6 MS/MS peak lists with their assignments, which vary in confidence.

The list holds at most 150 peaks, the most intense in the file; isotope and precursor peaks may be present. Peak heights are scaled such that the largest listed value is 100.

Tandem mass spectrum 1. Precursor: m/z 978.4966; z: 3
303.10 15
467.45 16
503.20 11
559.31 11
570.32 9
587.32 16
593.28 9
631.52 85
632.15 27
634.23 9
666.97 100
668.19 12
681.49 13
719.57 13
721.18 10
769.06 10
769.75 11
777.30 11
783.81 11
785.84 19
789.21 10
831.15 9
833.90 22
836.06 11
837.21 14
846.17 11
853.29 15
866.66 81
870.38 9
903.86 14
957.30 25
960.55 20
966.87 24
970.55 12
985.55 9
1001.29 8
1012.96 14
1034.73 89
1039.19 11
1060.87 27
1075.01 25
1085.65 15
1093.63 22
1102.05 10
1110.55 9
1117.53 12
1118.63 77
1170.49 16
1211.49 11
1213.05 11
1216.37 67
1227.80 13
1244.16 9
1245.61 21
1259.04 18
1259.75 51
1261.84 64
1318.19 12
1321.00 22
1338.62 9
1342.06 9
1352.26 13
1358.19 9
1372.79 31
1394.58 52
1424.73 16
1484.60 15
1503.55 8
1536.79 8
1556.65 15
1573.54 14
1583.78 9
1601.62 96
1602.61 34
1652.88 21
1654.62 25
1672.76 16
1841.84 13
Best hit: (ac)-M(ox)LLSPVSASSSC(cam)S(ph)GVAPANIPPLLSVLK (long shot, 30%) / (ac)-M(ox)LLSPVSAS(ph)SSC(cam)SGVAPANIPPLLSVLK (long shot, 25%) / (ac)-M(ox)LLSPVSASS(ph)SC(cam)SGVAPANIPPLLSVLK (long shot, 20%) / (ac)-M(ox)LLSPVSASSS(ph)C(cam)SGVAPANIPPLLSVLK (long shot, 10%)
Peak annotations (best match): 303.10 (b2) | 503.20 (b4) | 559.31 (y5) | 631.52 (y12++) | 666.97 (y13++) | 681.49 (b6-H2O) | 837.21 (b16++) | 866.66 (y8) | 985.55 (b20-H3PO4++) | 1034.73 (b20++) | 1039.19 (y20++) | 1093.63 (y10) | 1118.63 (b11) | 1216.37 (y24++) | 1259.75 (y25++) | 1261.84 (y12) | 1372.79 (y27++) | 1394.58 (b27++) | 1484.60 (b14-H2O) | 1601.62 (b15) | 1602.61 (b15 iso1) | 1672.76 (b16)

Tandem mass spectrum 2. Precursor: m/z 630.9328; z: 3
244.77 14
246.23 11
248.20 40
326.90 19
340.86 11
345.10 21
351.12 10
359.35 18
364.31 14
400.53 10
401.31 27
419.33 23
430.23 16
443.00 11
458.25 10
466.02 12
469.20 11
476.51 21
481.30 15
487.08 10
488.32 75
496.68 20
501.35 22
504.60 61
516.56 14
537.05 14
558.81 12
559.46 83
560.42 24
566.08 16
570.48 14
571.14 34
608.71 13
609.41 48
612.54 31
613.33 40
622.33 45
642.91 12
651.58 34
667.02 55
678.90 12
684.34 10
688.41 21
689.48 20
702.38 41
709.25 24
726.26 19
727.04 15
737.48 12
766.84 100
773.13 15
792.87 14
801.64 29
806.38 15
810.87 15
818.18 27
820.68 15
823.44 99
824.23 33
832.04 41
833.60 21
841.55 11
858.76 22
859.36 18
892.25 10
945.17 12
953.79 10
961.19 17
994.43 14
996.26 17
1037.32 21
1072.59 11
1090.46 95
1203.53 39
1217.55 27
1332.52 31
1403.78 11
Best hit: DLS(ph)AM(ox)SMEELEAELAR (toss-up, 50%) / DLSAM(ox)S(ph)MEELEAELAR (toss-up, 40%)
Peak annotations (best match): 244.77 (y4++) | 246.23 (y2) | 359.35 (y3) | 401.31 (y7++) | 466.02 (y8++) | 481.30 (b8++) | 488.32 (y4) | 496.68 (b9-H3PO4++) | 559.46 (y5) | 560.42 (y5 iso1) | 667.02 (b11++) | 688.41 (y6) | 702.38 (b12++) | 766.84 (b13++) | 801.64 (y7) | 823.44 (b14++) | 832.04 (y14++) | 1090.46 (b9) | 1203.53 (b10) | 1332.52 (b11) | 1403.78 (b12)

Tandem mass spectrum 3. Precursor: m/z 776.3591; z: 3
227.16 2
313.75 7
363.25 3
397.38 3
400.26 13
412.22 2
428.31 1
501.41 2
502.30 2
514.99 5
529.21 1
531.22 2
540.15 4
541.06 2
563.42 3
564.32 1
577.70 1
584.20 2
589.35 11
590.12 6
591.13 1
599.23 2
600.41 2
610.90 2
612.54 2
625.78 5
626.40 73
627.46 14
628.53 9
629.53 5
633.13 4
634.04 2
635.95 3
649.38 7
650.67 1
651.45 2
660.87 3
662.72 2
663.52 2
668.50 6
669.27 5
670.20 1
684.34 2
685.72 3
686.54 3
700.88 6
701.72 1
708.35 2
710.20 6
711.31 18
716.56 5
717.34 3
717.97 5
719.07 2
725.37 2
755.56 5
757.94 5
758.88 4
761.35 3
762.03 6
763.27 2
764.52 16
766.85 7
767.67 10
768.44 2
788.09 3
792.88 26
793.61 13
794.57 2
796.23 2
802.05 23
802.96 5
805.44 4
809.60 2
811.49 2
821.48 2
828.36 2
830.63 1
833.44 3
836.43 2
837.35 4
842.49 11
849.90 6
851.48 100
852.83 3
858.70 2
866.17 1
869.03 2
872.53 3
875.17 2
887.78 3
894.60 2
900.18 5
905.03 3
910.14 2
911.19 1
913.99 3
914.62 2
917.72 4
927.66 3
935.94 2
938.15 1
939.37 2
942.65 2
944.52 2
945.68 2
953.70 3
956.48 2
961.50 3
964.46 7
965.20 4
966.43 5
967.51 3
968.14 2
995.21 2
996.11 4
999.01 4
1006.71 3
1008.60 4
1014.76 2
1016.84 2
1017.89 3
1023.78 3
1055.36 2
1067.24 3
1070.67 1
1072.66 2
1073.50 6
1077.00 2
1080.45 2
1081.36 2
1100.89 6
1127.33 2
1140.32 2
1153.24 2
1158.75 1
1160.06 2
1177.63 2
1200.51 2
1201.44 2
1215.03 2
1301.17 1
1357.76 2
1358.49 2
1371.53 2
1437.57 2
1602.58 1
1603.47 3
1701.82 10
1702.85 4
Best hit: TSAAGLGAGSTAGAGGS(ph)TFVPEPQR (likely, 70%) / TSAAGLGAGSTAGAGGST(ph)FVPEPQR (long shot, 10%) / TSAAGLGAGS(ph)TAGAGGSTFVPEPQR (long shot, 5%)
Peak annotations (best match): 400.26 (y3) | 501.41 (b6) | 626.40 (y5) | 627.46 (y5 iso1) | 792.88 (b19-H2O++) | 802.05 (b19++) | 842.49 (b20-H2O++) | 849.90 (y17++) | 851.48 (b20++) | 872.53 (y7) | 913.99 (y19++) | 999.01 (y21++) | 1073.50 (b14) | 1701.82 (b20) | 1702.85 (b20 iso1)

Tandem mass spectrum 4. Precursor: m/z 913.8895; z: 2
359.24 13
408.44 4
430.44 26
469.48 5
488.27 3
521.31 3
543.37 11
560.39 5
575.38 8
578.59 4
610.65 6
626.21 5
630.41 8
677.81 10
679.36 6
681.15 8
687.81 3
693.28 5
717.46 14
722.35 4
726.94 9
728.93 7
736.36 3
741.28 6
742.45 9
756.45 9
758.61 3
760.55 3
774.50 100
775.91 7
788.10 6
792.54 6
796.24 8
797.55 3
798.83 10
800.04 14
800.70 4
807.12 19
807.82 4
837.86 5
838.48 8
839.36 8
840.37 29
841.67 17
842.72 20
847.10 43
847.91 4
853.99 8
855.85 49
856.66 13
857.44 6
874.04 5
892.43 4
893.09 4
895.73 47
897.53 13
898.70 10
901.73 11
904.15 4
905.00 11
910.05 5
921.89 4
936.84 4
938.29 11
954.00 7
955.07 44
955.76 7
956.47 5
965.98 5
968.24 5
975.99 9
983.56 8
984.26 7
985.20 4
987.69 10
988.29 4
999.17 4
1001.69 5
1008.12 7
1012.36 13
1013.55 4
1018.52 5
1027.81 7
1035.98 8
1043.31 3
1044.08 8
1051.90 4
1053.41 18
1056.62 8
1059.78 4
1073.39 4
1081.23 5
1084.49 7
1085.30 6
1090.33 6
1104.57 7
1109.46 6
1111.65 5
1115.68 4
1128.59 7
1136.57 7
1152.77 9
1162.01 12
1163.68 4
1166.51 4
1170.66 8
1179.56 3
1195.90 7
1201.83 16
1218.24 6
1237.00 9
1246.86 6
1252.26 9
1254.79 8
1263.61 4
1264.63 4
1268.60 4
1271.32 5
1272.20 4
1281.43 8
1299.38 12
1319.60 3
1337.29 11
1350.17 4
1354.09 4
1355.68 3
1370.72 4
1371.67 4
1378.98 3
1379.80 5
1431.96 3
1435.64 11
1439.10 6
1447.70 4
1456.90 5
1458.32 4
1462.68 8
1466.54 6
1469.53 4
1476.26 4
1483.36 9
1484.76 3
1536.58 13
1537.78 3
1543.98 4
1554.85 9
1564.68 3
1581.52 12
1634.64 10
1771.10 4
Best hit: LYDS(ph)GGS(ph)NVGSSIALAR (near certain, 98%)
Peak annotations: 359.24 (y3) | 430.44 (y4) | 543.37 (y5) | 575.38 (b6-H3PO4) | 630.41 (y6) | 717.46 (y7) | 726.94 (y15-H3PO4++) | 756.45 (y8-H2O) | 774.50 (y8) | 840.37 (b7) | 905.00 (p-H2O++) | 987.69 (y10) | 1012.36 (b10-H3PO4) | 1013.55 (b10-H3PO4 iso1) | 1053.41 (b9) | 1056.62 (y11-H3PO4) | 1136.57 (y11-H2O) | 1170.66 (y13-H3PO4) | 1268.60 (y13) | 1370.72 (b14-H3PO4) | 1371.67 (b14-H3PO4 iso1) | 1435.64 (y14) | 1554.85 (b16-H3PO4) | 1564.68 (b15-NH3) | 1581.52 (b15) | 1634.64 (b16-H2O)

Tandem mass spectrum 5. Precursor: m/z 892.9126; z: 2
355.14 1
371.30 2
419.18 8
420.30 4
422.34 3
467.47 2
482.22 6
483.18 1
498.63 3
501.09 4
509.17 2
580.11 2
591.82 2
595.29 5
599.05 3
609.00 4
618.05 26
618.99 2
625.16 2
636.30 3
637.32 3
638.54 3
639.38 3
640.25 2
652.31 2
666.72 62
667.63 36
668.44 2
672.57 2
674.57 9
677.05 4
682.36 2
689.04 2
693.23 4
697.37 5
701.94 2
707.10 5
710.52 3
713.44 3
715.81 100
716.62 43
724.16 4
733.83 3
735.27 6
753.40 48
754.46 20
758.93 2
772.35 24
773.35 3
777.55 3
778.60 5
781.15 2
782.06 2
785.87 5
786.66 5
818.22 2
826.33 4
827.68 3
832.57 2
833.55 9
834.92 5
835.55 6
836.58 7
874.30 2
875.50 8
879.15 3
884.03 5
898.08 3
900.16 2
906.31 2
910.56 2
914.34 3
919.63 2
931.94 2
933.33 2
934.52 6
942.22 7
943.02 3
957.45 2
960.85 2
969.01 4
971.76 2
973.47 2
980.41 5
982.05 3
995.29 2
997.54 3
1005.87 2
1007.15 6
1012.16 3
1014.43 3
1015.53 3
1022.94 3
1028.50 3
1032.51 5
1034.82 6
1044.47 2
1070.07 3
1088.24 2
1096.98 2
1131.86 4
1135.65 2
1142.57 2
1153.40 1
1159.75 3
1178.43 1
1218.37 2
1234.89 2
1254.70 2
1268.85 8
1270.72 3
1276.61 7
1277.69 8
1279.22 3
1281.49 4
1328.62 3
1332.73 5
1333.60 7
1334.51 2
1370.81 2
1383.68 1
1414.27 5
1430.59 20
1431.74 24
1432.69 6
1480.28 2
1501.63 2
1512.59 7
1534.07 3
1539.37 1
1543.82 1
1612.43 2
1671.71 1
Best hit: LGALPGPFT(ph)PGPT(ph)PFR (near certain, 99%)
Peak annotations: 419.18 (y3) | 666.72 (y12-H3PO4++) | 697.37 (y5) | 715.81 (y12++) | 753.40 (b8 or y7-H3PO4) | 772.35 (y13++) | 833.55 (y7-H2O) | 1032.51 (y8) | 1276.61 (y10) | 1332.73 (y12-H3PO4) | 1333.60 (y11) | 1334.51 (y11 iso1) | 1430.59 (y12)

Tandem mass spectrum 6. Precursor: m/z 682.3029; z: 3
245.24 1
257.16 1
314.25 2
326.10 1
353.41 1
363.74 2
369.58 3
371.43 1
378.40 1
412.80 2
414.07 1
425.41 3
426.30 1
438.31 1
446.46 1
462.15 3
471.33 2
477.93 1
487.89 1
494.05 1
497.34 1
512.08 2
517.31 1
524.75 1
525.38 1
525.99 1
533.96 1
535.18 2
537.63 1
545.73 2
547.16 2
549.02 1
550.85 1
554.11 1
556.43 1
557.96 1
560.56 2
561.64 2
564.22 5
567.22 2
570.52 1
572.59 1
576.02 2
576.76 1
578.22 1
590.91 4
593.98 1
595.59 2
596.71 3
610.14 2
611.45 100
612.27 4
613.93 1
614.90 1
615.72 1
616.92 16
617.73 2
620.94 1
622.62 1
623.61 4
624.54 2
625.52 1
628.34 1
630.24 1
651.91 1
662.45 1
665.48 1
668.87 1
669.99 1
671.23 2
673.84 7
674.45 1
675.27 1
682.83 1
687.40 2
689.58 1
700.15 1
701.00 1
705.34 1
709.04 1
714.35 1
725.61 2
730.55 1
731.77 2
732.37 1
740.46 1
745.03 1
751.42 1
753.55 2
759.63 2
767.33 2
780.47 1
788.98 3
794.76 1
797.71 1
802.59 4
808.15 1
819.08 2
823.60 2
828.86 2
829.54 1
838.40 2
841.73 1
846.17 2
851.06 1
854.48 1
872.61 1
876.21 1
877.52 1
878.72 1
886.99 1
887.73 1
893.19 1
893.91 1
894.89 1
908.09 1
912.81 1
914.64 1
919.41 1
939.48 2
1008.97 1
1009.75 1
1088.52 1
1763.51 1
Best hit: QELAAADRTS(ph)AGS(ph)RGPAAR (likely, 75%) / QELAAADRT(ph)SAGS(ph)RGPAAR (long shot, 20%)
Peak annotations (best match): 462.15 (y9++) | 471.33 (y5) | 564.22 (y17-H3PO4+++) | 596.71 (y17+++) | 616.92 (b12-H2O++) | 671.23 (a7) | 673.84 (y12++) | 788.98 (y16-H3PO4++) | 802.59 (y15++)

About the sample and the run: The enzyme used for digestion was trypsin. Acquisition was done on LTQ Orbitrap. Fragments were measured at unit resolution, so match them within 0.5 m/z.